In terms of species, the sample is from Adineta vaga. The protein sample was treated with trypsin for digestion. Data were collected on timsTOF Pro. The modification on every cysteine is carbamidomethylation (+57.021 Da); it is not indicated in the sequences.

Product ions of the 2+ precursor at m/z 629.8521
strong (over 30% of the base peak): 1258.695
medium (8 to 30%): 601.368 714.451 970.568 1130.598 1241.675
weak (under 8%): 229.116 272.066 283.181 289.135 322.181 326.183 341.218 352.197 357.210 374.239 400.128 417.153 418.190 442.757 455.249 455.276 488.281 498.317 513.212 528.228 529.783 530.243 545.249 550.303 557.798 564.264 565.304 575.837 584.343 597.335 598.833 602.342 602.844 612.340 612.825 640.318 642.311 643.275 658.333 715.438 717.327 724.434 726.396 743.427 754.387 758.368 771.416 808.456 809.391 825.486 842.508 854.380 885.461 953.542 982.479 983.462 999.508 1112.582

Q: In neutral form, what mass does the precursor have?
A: 1257.690 Da, calculated as (m/z − 1.00728) × 2.

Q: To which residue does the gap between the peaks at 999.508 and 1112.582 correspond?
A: A gap of 113.074 fits leucine or isoleucine (L/I), residue mass 113.084.

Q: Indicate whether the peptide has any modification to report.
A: None to report.

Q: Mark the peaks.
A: b2 289.135, internal LLN 341.218, y3-17 357.210, y3 374.239, internal CQQ 417.153, y4 488.281, b4-17 528.228, b4 545.249, y5-17 584.343, y5 601.368, b5-18 640.318, b5 658.333, y6 714.451, a6 743.427, b6-17 754.387, b6 771.416, y7-17 825.486, y7 842.508, b7 885.461, y8-17 953.542, y8 970.568, b8-17 982.479, b8 999.508, b9 1112.582, y9 1130.598, precursor 1258.695

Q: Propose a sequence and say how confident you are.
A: KCQQLLNNLK [0.99]

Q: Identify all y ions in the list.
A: y3, y4, y5, y6, y7, y8 and y9.